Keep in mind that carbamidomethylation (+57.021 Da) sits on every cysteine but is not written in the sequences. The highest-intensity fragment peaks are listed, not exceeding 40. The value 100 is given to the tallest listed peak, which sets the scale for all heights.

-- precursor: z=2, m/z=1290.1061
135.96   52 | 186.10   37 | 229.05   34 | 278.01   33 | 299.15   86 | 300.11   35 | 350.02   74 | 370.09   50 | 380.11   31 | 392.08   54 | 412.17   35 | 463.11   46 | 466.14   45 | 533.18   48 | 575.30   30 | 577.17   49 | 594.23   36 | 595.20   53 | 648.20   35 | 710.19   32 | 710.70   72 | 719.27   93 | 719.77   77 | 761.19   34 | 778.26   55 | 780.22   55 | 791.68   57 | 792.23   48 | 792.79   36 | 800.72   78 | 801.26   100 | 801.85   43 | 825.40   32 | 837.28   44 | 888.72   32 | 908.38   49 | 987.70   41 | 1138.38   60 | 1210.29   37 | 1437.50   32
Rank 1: ANHGITGQ(deam)GATEANNYIDYAINALS
Estimated confidence: toss-up, 40%
Alternative assignments: AN(deam)HGITGQGATEANNYIDYAINALS [long shot, 35%]; other [long shot, 25%]
Positional isomers that this scan does not fully resolve.
Neutral mass: 2578.198 Da
What each peak is (best match): 135.96 [Imm-Y], 186.10 [b2], 380.11 [b4], 577.17 [b6-NH3], 594.23 [b6], 780.22 [b8], 837.28 [b9], 908.38 [b10], 1138.38 [b12], 1437.50 [b15]

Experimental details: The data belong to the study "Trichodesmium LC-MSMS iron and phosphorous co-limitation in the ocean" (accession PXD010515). The sample was prepared from Trichodesmium erythraeum IMS101. Conditions of this sample: strain: IMS101. Proteolysis was carried out with trypsin. The mass spectrometer used for acquisition was Orbitrap Fusion. Low-resolution MS/MS; allow 0.5 m/z on fragment masses.